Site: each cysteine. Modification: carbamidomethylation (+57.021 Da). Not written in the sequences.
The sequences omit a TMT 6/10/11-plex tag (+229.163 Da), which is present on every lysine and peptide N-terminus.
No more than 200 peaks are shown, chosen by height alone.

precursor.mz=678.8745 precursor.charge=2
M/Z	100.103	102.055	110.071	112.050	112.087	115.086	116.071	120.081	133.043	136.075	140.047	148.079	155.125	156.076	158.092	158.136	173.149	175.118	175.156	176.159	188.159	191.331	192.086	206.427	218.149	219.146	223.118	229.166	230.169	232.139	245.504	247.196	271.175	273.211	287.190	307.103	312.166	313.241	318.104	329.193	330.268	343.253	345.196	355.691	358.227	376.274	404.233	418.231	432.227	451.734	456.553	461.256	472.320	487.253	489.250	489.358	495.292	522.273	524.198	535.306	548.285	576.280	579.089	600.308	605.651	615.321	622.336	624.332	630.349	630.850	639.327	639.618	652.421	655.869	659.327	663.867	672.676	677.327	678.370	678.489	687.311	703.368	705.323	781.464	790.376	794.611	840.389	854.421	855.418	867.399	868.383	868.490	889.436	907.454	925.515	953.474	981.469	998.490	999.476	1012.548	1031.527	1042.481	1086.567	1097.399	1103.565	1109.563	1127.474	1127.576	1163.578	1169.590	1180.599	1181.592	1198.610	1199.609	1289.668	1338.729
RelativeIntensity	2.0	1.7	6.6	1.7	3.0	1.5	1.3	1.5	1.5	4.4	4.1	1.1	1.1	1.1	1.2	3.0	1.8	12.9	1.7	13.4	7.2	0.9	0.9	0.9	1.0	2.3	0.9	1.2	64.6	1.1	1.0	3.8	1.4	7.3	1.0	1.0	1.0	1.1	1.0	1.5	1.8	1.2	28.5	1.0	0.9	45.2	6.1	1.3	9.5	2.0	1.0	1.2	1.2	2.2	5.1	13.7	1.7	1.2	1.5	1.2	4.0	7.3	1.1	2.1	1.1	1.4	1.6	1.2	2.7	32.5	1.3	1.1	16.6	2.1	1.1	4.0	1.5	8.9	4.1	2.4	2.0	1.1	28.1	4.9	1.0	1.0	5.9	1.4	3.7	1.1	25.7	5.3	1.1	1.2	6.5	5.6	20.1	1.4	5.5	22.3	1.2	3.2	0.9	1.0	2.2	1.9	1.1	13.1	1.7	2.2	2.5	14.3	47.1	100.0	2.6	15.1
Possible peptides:
- DSGSEYLK	almost certain
Modified residues: only the fixed ones; Error: +0.4 ppm; Bond coverage: 7 of 7; Protein: Coronin (NEMVEDRAFT_v1g157985, A7RFP3)
Marked peaks: immonium E (102.055); immonium Y (136.075); cleaved tag (230.169); b1 (345.196); y1 (376.274); a2 (404.233); b2 (432.227); a3 (461.256); b3 (489.250); y2 (489.358); a4 (548.285); b4 (576.280); y3 (652.421); a5 (677.327); b5-H2O (687.311); b5 (705.323); y4 (781.464); a6 (840.389); b6 (868.383); y5 (868.490); y6 (925.515); a7 (953.474); b7 (981.469); y7 (1012.548)

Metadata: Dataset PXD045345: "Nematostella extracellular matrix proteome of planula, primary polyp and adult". Sample from Nematostella vectensis. Sample conditions: material: decellularized mesoglea (extracellular matrix). Digestion: trypsin. Instrument | Q Exactive.